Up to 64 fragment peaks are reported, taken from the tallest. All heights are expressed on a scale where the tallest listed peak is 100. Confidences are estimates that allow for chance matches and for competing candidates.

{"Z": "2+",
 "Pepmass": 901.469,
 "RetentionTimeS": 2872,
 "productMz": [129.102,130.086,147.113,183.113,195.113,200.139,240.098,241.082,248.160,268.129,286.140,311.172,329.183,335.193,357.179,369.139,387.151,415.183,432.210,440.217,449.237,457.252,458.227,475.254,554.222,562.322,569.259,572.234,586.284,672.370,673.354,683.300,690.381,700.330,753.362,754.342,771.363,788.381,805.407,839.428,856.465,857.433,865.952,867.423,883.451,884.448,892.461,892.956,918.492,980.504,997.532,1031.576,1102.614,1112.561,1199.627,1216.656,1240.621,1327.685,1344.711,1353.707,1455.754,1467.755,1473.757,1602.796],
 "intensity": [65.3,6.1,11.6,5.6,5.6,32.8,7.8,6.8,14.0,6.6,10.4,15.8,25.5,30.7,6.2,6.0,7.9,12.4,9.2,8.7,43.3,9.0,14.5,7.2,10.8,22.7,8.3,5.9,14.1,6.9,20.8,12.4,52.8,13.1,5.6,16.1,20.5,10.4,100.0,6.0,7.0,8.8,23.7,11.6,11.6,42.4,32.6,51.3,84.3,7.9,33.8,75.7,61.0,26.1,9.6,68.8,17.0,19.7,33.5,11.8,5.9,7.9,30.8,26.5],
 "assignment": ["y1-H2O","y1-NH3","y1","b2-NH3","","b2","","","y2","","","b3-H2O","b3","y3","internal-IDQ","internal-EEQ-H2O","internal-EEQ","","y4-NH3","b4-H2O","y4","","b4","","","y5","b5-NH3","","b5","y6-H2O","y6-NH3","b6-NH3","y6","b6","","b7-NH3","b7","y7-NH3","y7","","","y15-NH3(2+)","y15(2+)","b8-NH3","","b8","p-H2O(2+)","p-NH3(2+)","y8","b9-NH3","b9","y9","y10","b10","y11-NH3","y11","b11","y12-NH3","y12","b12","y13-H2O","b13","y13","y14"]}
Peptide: AKEEQNALIDQLNSTK
Estimated probability: 0.99
Mods: none
Share of listed intensity explained: 92%
Source protein: MAR-binding filament-like protein 1-1 (KIW84_074473, A0A9D4ZZZ5)
Species: Pisum sativum
Order taken from the database: none

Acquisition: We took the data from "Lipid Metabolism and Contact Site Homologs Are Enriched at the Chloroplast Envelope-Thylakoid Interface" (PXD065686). Biological source: Lathyrus oleraceus. Experimental condition: material: chloroplast membrane fraction; extract: sucrose gradient membrane fraction, in-gel tryptic digest. Enzyme: trypsin. Source instrument: Orbitrap Eclipse.